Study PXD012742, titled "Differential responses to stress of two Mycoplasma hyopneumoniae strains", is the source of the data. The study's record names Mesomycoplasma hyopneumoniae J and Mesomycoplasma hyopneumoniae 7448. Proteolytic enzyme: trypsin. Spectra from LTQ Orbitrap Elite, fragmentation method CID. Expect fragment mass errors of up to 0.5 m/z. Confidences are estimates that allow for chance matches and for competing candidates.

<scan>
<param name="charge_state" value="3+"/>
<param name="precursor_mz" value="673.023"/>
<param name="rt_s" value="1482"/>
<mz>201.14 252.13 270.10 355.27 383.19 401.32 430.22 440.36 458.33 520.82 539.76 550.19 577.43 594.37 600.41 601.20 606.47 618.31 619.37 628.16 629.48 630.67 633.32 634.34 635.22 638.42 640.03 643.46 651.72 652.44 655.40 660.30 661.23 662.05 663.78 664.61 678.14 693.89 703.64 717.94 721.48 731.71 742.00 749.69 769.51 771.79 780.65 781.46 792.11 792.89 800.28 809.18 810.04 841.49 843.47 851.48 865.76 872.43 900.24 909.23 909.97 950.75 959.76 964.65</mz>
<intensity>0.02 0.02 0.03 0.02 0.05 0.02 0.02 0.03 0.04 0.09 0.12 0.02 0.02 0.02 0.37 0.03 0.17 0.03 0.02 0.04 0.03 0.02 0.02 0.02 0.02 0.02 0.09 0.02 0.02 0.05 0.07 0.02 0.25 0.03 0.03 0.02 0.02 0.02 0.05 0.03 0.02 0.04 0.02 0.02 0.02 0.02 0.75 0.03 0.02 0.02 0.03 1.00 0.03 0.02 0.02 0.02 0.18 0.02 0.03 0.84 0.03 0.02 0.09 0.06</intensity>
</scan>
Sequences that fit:
#1 VTSLGPGGLNRDTAQFEVR - very high, 99%
PTMs: none
Elemental formula: C86H141N27O29
Theoretical neutral mass: 2016.0389 Da
Intensity explained: 77%
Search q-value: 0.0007
Protein: DNA-directed RNA polymerase subunit beta (rpoB, Q4A969)
Taxon: Mesomycoplasma hyopneumoniae
Ion assignments:
b3-H2O+ 270.10
b5+ 458.33
y14+++ 520.82
y15+++ 539.76
y4+ 550.19
b7-H2O+ 594.37
y17-H2O+++ 600.41
y17+++ 606.47
y10++ 618.31
y18+++ 640.03
y5-H2O+ 660.30
y5-NH3+ or b14-H2O++ 661.23
y14++ 780.65
y15++ 809.18
y16++ 865.76
b17++ 872.43
y17++ 909.23
y18++ 959.76